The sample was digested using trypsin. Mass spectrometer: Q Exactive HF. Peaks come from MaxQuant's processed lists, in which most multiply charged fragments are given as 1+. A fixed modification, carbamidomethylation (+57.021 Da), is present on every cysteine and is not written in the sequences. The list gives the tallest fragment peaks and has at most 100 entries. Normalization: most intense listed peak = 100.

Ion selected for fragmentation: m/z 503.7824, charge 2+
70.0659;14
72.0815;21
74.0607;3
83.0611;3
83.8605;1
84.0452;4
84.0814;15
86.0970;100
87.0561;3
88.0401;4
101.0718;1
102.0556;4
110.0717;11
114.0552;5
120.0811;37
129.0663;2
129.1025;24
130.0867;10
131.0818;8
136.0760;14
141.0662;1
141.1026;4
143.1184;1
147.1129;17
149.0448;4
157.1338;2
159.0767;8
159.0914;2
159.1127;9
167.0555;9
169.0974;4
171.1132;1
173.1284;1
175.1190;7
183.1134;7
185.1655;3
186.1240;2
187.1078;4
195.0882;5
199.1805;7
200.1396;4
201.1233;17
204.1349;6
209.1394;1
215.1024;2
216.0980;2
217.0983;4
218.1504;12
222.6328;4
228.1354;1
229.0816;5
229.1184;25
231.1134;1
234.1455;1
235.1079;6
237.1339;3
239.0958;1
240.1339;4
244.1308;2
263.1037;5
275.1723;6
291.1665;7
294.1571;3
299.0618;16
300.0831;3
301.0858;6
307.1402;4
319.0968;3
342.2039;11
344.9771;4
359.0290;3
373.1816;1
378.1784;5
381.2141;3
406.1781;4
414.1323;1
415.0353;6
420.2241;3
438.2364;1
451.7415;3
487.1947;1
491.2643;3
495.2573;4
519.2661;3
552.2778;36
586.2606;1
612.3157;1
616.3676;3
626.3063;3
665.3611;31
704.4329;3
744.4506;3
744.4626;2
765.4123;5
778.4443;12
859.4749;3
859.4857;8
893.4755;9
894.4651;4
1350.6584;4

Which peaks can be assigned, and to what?
84.08 imm(K-NH3), 86.10 imm(L/I), 88.04 imm(D), 129.10 y1-H2O+, 130.09 y1-NH3+, 136.08 imm(Y), 143.12 internal-LG-CO, 147.11 y1+, 171.11 internal-LG, 200.14 y2-H2O+, 201.12 a2+, 218.15 y2+, 228.14 internal-LGG, 229.12 b2+, 235.11 internal-YA, 342.20 b3+, 381.21 y3+, 420.22 y4-H2O+, 438.24 y4+, 495.26 y5+, 552.28 y6+, 665.36 y7+, 778.44 y8+, 893.48 y9+

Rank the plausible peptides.
IDILGGGYAK (confident)